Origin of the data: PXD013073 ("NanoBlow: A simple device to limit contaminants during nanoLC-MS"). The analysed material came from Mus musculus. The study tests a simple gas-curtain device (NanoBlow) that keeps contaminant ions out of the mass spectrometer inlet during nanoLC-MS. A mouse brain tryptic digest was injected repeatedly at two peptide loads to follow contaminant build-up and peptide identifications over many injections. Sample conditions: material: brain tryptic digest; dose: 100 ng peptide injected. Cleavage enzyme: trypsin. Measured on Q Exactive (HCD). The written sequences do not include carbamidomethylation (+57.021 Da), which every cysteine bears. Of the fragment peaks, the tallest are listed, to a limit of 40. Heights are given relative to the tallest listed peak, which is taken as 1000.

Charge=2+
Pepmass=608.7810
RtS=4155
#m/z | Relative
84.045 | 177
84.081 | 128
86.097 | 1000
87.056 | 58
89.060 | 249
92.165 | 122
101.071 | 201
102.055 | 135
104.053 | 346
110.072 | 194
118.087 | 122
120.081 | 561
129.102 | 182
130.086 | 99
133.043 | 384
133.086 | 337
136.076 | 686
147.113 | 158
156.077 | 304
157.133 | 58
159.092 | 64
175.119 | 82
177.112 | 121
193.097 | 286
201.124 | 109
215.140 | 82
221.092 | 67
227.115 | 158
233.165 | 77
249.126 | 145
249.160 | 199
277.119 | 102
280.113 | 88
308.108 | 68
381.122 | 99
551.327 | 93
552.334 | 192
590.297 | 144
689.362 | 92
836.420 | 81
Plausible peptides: {"GYCFVSYLAH": "99%"}
PTMs: only the fixed ones | Calculated mass: 1215.5383 Da | Error: +7.5 ppm | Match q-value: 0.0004 | Protein match: Aminopeptidase B (Rnpep, Q8VCT3) | Neutral mass: 1215.547 Da | Order not shown by the fragments: G1-Y2, S6-L8
Assigned peaks: 156.08: y1, 227.12: y2, 590.30: y5, 689.36: y6, 836.42: y7, 221.09: b2, 381.12: b3, 193.10: a2, 280.11: int. CF-CO, 308.11: int. CF, 86.10: immonium L/I, 110.07: immonium H, 120.08: immonium F, 133.04: immonium C(cam), 136.08: immonium Y